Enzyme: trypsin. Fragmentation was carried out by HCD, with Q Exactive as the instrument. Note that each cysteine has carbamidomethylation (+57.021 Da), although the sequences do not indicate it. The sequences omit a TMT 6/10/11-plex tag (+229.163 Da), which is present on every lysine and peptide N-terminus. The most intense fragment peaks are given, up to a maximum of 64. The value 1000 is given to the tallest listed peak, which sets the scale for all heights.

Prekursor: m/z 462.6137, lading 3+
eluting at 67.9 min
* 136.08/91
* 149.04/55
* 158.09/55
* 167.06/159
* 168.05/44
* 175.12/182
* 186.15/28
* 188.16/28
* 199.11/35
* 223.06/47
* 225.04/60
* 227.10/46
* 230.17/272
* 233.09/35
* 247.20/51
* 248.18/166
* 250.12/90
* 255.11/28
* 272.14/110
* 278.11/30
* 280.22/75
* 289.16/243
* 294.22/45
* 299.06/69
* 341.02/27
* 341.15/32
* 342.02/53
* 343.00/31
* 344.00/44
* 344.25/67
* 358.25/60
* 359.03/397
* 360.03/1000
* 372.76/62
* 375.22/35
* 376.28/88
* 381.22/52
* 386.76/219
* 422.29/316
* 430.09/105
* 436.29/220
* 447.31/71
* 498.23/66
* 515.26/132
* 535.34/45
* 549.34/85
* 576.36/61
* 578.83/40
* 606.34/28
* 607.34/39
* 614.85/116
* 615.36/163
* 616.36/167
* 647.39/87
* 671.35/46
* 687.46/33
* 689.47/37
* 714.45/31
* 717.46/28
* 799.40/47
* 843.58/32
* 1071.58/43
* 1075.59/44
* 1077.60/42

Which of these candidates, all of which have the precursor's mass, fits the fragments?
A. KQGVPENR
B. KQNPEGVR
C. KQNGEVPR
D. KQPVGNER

A, i.e. KQGVPENR. Compare the matched b and y ions: 10 for A, 5 for B, 5 for C and 5 for D.

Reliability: confident, 99%
Peaks accounted for:
  175.12 y1
  289.16 y2
  515.26 y4
  671.35 y6
  799.40 y7
  294.22 b1(2+)
  358.25 b2(2+)
  386.76 b3(2+)
  436.29 b4(2+)
  549.34 b6(2+)
  158.09 y1-17
  272.14 y2-17
  498.23 y4-17
  341.15 int PEN
  230.17 whole tag